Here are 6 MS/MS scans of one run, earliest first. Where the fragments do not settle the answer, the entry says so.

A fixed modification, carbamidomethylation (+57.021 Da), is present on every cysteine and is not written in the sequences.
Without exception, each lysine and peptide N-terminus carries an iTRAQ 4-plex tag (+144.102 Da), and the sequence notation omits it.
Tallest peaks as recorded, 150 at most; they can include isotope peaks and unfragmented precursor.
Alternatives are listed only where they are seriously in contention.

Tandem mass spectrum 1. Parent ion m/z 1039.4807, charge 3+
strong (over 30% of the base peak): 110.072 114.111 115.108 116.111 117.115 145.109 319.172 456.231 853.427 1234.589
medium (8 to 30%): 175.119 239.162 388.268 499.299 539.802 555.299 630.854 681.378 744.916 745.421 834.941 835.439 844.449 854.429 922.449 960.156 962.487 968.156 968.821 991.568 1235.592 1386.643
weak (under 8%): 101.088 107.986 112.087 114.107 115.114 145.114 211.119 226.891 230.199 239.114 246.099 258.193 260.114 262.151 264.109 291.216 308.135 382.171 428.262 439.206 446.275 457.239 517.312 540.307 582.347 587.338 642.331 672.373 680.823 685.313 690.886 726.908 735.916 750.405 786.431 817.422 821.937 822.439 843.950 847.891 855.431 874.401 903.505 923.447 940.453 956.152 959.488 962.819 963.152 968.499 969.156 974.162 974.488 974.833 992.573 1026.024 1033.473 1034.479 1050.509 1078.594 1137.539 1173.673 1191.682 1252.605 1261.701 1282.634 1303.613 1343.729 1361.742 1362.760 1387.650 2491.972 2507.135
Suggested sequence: LTSASKDSLS[Phospho]THTSPSQS[Phospho]PNSVHGSR, 80% or LTSASKDSLST[Phospho]HTSPSQS[Phospho]PNSVHGSR, 10%
Same sequence; the site is what is uncertain.
Protein match: Rabenosyn-5 (Rbsn, Q80Y56); Observed mass: 3115.420 Da
Annotated peaks for the first candidate:
- 115.108: reporter
- 116.111: reporter
- 114.111: reporter
- 853.427: y8
- 110.072: imm. H
- 117.115: reporter
- 1234.589: y12-H3PO4
- 319.172: y3
- 456.231: y4
- 145.109: cleaved tag
- 175.119: y1
- 991.568: b7
- 854.429: y8+i
- 630.854: b10-H3PO4(2+)
- 1235.592: y12-H3PO4+i
- 922.449: y9-H3PO4
- 499.299: b4-H2O
- 555.299: y5
- 539.802: b8(2+)
- 681.378: b11-H3PO4(2+)
- 992.573: b7+i
- 446.275: b3
- 540.307: b8(2+)+i
- 258.193: b1
- 230.199: a1
- 428.262: b3-H2O
- 1191.682: b9
- 1361.742: b11-H3PO4
- 1173.673: b9-H2O
- 262.151: y2
- 115.114: reporter
- 587.338: b9-H2O(2+)
- 517.312: b4
- 843.950: b14-H3PO4(2+)
- 1137.539: y11-H3PO4
- 211.119: int. TH-CO
- 457.239: y4+i
- 642.331: y6
- 855.431: y8+2i
- 1033.473: precursor-H2O(3+)
- 923.447: y9-H3PO4+i
- 1078.594: b8
- 1050.509: y10-H3PO4
- 114.107: reporter
- 112.087: imm. R-NH3
- 439.206: y4-NH3
- 239.114: int. TH

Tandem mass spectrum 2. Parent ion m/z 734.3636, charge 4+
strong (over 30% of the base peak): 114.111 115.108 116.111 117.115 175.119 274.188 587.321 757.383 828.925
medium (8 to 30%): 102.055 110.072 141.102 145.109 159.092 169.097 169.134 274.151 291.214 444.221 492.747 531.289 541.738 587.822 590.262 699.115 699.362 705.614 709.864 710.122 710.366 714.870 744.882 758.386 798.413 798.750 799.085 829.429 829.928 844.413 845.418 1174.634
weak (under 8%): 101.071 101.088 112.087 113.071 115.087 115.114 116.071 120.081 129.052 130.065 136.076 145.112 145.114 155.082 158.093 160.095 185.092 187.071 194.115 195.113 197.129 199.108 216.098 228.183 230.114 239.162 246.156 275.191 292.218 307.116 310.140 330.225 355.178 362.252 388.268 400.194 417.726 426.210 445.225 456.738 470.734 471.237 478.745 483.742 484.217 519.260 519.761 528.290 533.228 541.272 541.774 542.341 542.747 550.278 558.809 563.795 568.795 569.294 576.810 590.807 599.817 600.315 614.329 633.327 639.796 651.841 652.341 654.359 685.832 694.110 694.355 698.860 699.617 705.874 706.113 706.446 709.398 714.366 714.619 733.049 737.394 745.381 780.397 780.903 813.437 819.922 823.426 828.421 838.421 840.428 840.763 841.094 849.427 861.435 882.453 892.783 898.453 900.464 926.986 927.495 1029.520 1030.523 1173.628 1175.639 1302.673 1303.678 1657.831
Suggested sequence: ETS[Phospho]PTRGEPVPAWEGKSPEQEVR, 75% or ET[Phospho]SPTRGEPVPAWEGKSPEQEVR, 20%
Same sequence; the site is what is uncertain.
Protein match: Microtubule-associated protein 1A (Map1a, Q9QYR6); Observed mass: 2933.425 Da
Annotated peaks for the first candidate:
- 115.108: reporter
- 116.111: reporter
- 114.111: reporter
- 117.115: reporter
- 274.188: y2
- 587.321: y9(2+)
- 175.119: y1
- 828.925: y13(2+)
- 757.383: y6
- 444.221: b3-H3PO4
- 159.092: imm. W
- 829.429: y13(2+)+i
- 145.109: cleaved tag
- 844.413: y7
- 798.750: y20(3+)+i
- 102.055: imm. E
- 541.738: b8(2+)
- 169.097: int. PA
- 799.085: y20(3+)+2i
- 709.864: precursor-H3PO4(4+)
- 141.102: int. PA-CO
- 531.289: y4
- 829.928: y13(2+)+2i
- 274.151: b1
- 744.882: y11(2+)
- 169.134: int. PV-CO
- 1174.634: y9+i
- 492.747: b8-H3PO4(2+)
- 845.418: y7+i
- 587.822: y9(2+)+i
- 758.386: y6+i
- 590.262: b9(2+)
- 798.413: y20(3+)
- 1173.628: y9
- 541.272: b4-H3PO4
- 745.381: y11(2+)+i
- 651.841: y10(2+)
- 101.071: imm. Q
- 780.903: y12(2+)+i
- 185.092: int. SP
- 926.986: y15(2+)
- 558.809: y8(2+)
- 115.114: reporter
- 112.087: imm. R-NH3
- 780.397: y12(2+)
- 590.807: b10-H3PO4(2+)
- 355.178: int. PAW
- 158.093: y1-NH3
- 639.796: b10(2+)
- 652.341: y10(2+)+i
- 813.437: int. PAWEGK
- 445.225: b3-H3PO4+i
- 246.156: a1
- 533.228: b8-NH3(2+)
- 1303.678: y10+i
- 1175.639: y9+2i
- 484.217: int. PAWE
- 1302.673: y10
- 927.495: y15(2+)+i
- 819.922: y13-H2O(2+)
- 199.108: int. PT
- 187.071: int. GE
- 330.225: int. GK
- 275.191: y2+i
- 197.129: int. PV
- 160.095: imm. W+i

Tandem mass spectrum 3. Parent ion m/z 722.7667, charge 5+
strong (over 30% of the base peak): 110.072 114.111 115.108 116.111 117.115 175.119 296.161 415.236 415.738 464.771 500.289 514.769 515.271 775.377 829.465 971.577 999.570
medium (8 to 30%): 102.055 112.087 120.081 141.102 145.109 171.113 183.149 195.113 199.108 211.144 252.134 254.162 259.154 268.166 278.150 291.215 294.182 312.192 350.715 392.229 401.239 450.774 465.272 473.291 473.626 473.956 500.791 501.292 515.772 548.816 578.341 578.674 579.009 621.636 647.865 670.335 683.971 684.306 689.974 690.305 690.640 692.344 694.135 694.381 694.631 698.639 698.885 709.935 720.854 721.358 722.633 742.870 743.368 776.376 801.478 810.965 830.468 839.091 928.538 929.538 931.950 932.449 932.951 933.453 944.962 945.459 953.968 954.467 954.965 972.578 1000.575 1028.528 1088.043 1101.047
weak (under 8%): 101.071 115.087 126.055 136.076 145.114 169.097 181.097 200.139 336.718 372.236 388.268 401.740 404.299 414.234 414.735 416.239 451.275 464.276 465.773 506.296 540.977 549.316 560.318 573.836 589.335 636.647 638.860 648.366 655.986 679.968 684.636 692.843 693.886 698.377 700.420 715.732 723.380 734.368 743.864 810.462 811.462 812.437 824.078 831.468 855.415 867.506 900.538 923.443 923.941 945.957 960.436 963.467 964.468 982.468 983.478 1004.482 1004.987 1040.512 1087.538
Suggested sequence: LRGTQEVAPPTPLTPTSHTANTS[Phospho]PRPVSGMER, 85%
Modified residues: phosphorylation on S23; Protein match: Casein kinase I isoform delta (Csnk1d, Q9DC28); Observed mass: 3608.797 Da; Order taken from the database: L1-Q5, P10-T11, P12-S23, P24-R25, P26-E31
Annotated peaks:
- 415.236: b6(2+)
- 514.769: y9(2+)
- 114.111: reporter
- 115.108: reporter
- 999.570: b8
- 500.289: b8(2+)
- 116.111: reporter
- 464.771: b7(2+)
- 829.465: b6
- 175.119: y1
- 971.577: a8
- 515.271: y9(2+)+i
- 296.161: int. PPT
- 775.377: y7
- 415.738: b6(2+)+i
- 110.072: imm. H
- 117.115: reporter
- 1000.575: b8+i
- 211.144: int. PL
- 500.791: b8(2+)+i
- 928.538: b7
- 312.192: int. TPL
- 465.272: b7(2+)+i
- 278.150: int. PPT-H2O
- 953.968: y18-H3PO4(2+)
- 972.578: a8+i
- 183.149: int. PL-CO
- 171.113: int. VA
- 830.468: b6+i
- 954.467: y18-H3PO4(2+)+i
- 199.108: int. PT
- 350.715: b5(2+)
- 294.182: int. TPL-H2O
- 742.870: y14-H3PO4(2+)
- 145.109: cleaved tag
- 268.166: int. VAP
- 195.113: int. PP
- 102.055: imm. E
- 515.772: y9(2+)+2i
- 954.965: y18-H3PO4(2+)+2i
- 743.368: y14-H3PO4(2+)+i
- 929.538: b7+i
- 776.376: y7+i
- 141.102: int. AP-CO
- 548.816: b9(2+)
- 254.162: int. PR
- 692.344: y13-H3PO4(2+)
- 1028.528: y9
- 501.292: b8(2+)+2i
- 112.087: imm. R-NH3
- 647.865: b11(2+)
- 700.420: b5
- 181.097: int. PT-H2O
- 648.366: b11(2+)+i
- 831.468: b6+2i
- 1004.482: y19-H3PO4(2+)
- 812.437: b6-NH3
- 638.860: b11-H2O(2+)
- 549.316: b9(2+)+i
- 743.864: y14-H3PO4(2+)+2i
- 416.239: b6(2+)+2i
- 169.097: int. AP
- 506.296: int. PPTPL
- 101.071: imm. Q
- 692.843: y13-H3PO4(2+)+i
- 900.538: a7
- 1004.987: y19-H3PO4(2+)+i
- 465.773: b7(2+)+2i

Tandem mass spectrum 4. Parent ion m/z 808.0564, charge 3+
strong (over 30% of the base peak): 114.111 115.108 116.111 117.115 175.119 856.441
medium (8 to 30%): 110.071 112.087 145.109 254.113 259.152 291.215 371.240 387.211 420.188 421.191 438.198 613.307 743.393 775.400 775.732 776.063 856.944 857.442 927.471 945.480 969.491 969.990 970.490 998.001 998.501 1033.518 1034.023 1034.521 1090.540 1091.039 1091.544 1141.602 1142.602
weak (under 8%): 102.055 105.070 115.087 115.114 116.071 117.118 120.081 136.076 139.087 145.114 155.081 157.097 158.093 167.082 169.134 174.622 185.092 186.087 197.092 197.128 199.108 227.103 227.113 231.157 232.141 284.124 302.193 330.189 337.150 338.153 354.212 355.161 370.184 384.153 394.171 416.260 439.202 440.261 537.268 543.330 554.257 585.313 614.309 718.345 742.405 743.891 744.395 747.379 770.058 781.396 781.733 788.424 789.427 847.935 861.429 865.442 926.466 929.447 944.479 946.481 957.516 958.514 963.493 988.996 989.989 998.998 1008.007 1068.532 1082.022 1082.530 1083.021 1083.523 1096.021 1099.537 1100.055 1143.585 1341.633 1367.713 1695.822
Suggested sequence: NAGPEPETSRPSPLGSYS[Phospho]PVR, 98%
Modified residues: phosphorylation on S18; Protein match: AP-4 complex accessory subunit RUSC2 (Rusc2, Q80U22); Observed mass: 2421.147 Da; Order taken from the database: P4-E5, P6-S16, Y17-S18, P19-V20
Annotated peaks:
- 116.111: reporter
- 115.108: reporter
- 114.111: reporter
- 117.115: reporter
- 175.119: y1
- 856.441: y16-H3PO4(2+)
- 371.240: y3
- 856.944: y16-H3PO4(2+)+i
- 145.109: cleaved tag
- 775.732: precursor-H3PO4(3+)+i
- 259.152: b1
- 998.001: y19-H3PO4(2+)
- 387.211: b3
- 1033.518: y20-H3PO4(2+)
- 775.400: precursor-H3PO4(3+)
- 1034.521: y20-H3PO4(2+)+2i
- 776.063: precursor-H3PO4(3+)+2i
- 1141.602: y11-H3PO4
- 969.491: y18-H3PO4(2+)
- 1142.602: y11-H3PO4+i
- 969.990: y18-H3PO4(2+)+i
- 857.442: y16-H3PO4(2+)+2i
- 613.307: b5
- 1034.023: y20-H3PO4(2+)+i
- 998.501: y19-H3PO4(2+)+i
- 112.087: imm. R-NH3
- 743.393: y14-H3PO4(2+)
- 970.490: y18-H3PO4(2+)+2i
- 227.103: int. PE
- 998.998: y19-H3PO4(2+)+2i
- 330.189: b2
- 861.429: b16(2+)
- 231.157: a1
- 199.108: int. PE-CO
- 614.309: b5+i
- 158.093: y1-NH3
- 167.082: int. PS-H2O
- 957.516: y9-H3PO4
- 302.193: a2
- 185.092: int. PS
- 370.184: b3-NH3
- 747.379: y7-H3PO4
- 743.891: y14-H3PO4(2+)+i
- 115.114: reporter
- 440.261: y4-H3PO4
- 585.313: a5
- 284.124: int. GPE
- 169.134: int. PV-CO
- 354.212: y3-NH3
- 157.097: int. PS-CO
- 102.055: imm. E
- 958.514: y9-H3PO4+i
- 155.081: int. GP
- 136.076: imm. Y
- 117.118: reporter
- 744.395: y14-H3PO4(2+)+2i
- 197.128: int. PV
- 355.161: int. AGPE

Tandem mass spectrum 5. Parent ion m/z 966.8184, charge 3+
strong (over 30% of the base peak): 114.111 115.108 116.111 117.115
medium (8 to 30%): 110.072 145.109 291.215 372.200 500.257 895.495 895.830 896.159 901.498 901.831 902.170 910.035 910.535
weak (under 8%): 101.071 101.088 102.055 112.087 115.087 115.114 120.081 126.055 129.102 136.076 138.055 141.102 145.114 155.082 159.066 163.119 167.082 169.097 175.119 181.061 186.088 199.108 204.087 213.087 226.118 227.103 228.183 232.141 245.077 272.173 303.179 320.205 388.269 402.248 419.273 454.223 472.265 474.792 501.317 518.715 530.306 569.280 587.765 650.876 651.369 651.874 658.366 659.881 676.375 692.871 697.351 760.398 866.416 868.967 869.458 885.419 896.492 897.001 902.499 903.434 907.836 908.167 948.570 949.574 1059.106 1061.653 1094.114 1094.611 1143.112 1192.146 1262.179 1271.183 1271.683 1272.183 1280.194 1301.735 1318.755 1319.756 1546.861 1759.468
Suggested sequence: SAS[Phospho]QS[Phospho]SLDKLDQELKEQQK, 50% or SAS[Phospho]QSS[Phospho]LDKLDQELKEQQK, 45%
Same sequence; the site is what is uncertain.
Protein match: C-Jun-amino-terminal kinase-interacting protein 4 (Spag9, Q58A65); Observed mass: 2897.433 Da
Annotated peaks for the first candidate:
- 116.111: reporter
- 115.108: reporter
- 114.111: reporter
- 117.115: reporter
- 145.109: cleaved tag
- 291.215: y1
- 500.257: b4-H3PO4
- 372.200: b3-H3PO4
- 910.535: y11(2+)+i
- 910.035: y11(2+)
- 948.570: y5
- 232.141: b1
- 651.369: y8-NH3(2+)
- 101.071: imm. Q
- 1318.755: y8
- 530.306: y3-NH3
- 115.114: reporter
- 1319.756: y8+i
- 676.375: y4
- 303.179: b2
- 402.248: y2-NH3
- 949.574: y5+i
- 102.055: imm. E
- 1061.653: y6
- 1546.861: y10
- 650.876: y8-H2O(2+)
- 501.317: int. LDK
- 474.792: y5(2+)
- 1301.735: y8-NH3
- 659.881: y8(2+)
- 658.366: y4-H2O
- 419.273: y2
- 651.874: y8-NH3(2+)+i

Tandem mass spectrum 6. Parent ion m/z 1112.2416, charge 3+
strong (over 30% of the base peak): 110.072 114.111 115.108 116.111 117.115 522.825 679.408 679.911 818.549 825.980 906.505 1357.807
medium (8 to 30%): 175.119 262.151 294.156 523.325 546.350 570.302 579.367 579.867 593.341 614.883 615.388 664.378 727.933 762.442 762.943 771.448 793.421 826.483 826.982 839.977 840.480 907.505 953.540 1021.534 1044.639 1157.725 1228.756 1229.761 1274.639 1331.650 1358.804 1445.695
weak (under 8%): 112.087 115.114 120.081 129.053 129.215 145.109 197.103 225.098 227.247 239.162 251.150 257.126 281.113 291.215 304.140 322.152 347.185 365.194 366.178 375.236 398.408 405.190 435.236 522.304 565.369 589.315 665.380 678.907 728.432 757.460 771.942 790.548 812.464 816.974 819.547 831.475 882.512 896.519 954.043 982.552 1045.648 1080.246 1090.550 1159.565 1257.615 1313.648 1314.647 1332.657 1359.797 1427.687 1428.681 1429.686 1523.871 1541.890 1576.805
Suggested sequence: KEKPELAEPSHLNGPSS[Phospho]DLEAAFLSR, 85% or KEKPELAEPSHLNGPS[Phospho]SDLEAAFLSR, 10%
Same sequence; the site is what is uncertain.
Modified residues: phosphorylation on S17; Protein match: Serine/threonine-protein kinase WNK1 (Wnk1, P83741); Observed mass: 3333.703 Da; Order taken from the database: K1-E2, P4-E5, G14-S17
Annotated peaks for the first candidate:
- 116.111: reporter
- 110.072: imm. H
- 115.108: reporter
- 114.111: reporter
- 117.115: reporter
- 679.408: b8(2+)
- 1357.807: b8
- 906.505: y8
- 679.911: b8(2+)+i
- 818.549: b3
- 522.825: b5(2+)
- 175.119: y1
- 614.883: b7(2+)
- 579.367: b6(2+)
- 727.933: b9(2+)
- 1358.804: b8+i
- 762.442: b10-H2O(2+)
- 1228.756: b7
- 907.505: y8+i
- 664.378: y6
- 1044.639: b5
- 762.943: b10-H2O(2+)+i
- 615.388: b7(2+)+i
- 1445.695: y14-H3PO4
- 840.480: b11(2+)+i
- 1331.650: y13-H3PO4
- 839.977: b11(2+)
- 523.325: b5(2+)+i
- 771.448: b10(2+)
- 262.151: y2
- 579.867: b6(2+)+i
- 953.540: b13(2+)
- 546.350: b2
- 1229.761: b7+i
- 1157.725: b6
- 793.421: y7
- 593.341: y5
- 1274.639: y12-H3PO4
- 1021.534: y9
- 197.103: int. SH-CO
- 322.152: int. PSH
- 1541.890: b10
- 120.081: imm. F
- 112.087: imm. R-NH3
- 896.519: b12(2+)
- 251.150: int. HL
- 304.140: int. PSH-H2O
- 365.194: int. HLN
- 1332.657: y13-H3PO4+i
- 522.304: y4
- 435.236: int. PSHL
- 728.432: b9(2+)+i
- 819.547: b3+i
- 1359.797: b8+2i
- 1090.550: y10-H3PO4
- 1045.648: b5+i
- 375.236: y3
- 665.380: y6+i
- 954.043: b13(2+)+i
- 1523.871: b10-H2O
- 225.098: int. SH
- 145.109: cleaved tag
- 790.548: a3
- 115.114: reporter

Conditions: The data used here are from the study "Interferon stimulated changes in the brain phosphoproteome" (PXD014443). The origin of the sample is Mus musculus. Experimental condition: material: primary astrocytes; extract: singly phosphorylated peptides; fraction: 2. The peptides come from proteins digested with trypsin. Mass spectrometer used: Q Exactive.